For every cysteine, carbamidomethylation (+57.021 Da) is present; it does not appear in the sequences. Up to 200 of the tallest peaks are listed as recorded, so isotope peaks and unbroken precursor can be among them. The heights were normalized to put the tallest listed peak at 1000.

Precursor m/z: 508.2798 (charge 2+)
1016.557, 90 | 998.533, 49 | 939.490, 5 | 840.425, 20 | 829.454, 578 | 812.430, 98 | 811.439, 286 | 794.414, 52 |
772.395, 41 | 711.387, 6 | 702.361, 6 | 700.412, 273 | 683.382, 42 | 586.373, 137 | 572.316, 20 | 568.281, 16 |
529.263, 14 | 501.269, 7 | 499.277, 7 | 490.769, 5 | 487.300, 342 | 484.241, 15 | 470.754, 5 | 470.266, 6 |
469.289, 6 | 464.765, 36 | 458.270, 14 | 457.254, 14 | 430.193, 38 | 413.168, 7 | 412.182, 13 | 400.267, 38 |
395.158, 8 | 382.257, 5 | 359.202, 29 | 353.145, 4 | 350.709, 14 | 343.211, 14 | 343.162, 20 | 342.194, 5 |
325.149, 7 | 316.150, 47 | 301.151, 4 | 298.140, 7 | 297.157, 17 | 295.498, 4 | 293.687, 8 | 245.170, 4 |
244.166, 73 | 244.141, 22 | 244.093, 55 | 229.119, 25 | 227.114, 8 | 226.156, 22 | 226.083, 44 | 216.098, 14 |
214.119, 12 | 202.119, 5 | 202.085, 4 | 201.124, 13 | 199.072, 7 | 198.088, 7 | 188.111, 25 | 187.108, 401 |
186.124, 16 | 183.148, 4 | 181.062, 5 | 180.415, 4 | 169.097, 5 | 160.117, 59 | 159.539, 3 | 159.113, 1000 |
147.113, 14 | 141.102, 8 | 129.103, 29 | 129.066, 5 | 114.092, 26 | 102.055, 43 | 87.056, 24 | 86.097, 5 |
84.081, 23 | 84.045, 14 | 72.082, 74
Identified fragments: a2 = 159.113, y7 = 829.454, b2 = 187.108, y4 = 487.300, y7-H2O = 811.439, y6 = 700.412, y5 = 586.373, y7-NH3 = 812.430, imm. V = 72.082, y2 = 244.166, a2 M+1 = 160.117, int(EN) = 244.093, b3 = 316.150, int(EN-H2O) = 226.083, imm. E = 102.055, y6-NH3 = 683.382, b7 = 772.395, b4 = 430.193, y3 = 400.267, y8^2 = 464.765, y1-H2O = 129.103, int(VE) = 229.119, b2 M+1 = 188.111, imm. N = 87.056, imm. K-NH3 = 84.081, y2-H2O = 226.156, int(SR) = 244.141, int(VEN) = 343.162, int(NV-CO) = 186.124, b5 = 529.263, int(VSR) = 343.211, imm. E-H2O = 84.045, int(NVSR) = 457.254, y6^2 = 350.709, y1 = 147.113, int(EN-CO) = 216.098, int(VE-CO) = 201.124, b4-H2O = 412.182, int(NV) = 214.119, y5^2 = 293.687, b3-H2O = 298.140, b4-NH3 = 413.168, int(VEN-H2O) = 325.149, a5 = 501.269, prec-H2O^2 = 499.277, y4-H2O = 469.289, b2-H2O = 169.097, y6-NH3^2 = 342.194, y3-H2O = 382.257, int(NVS) = 301.151, y2 M+1 = 245.170
Leading candidate: SVENVSRPK
Estimated confidence: 0.99
Could also be: nothing close
Mods: none | Formula: C42H74N14O15 | Calculated monoisotopic mass: 1014.5458 Da | Share of listed intensity explained: 90% | Bonds covered: 8 of 8 | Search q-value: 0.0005 | Species: Sordaria macrospora | Neutral mass: 1014.545 Da

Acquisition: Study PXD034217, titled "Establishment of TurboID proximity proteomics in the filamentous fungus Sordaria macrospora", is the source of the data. Sampled organism(s): Sordaria macrospora. Recorded for this sample: material: mycelium; medium: Sordaria Westergaard's medium with 50 nM biotin and 40 mg/L arginine; time: 4 days growth; treatment: biotin boost 10 µM, 30 min; extract: biotin affinity purification (Strep-Tactin). Protease used: trypsin. Data acquired on Q Exactive HF. Fragment peaks have been charge-reduced to 1+ wherever their charge could be determined.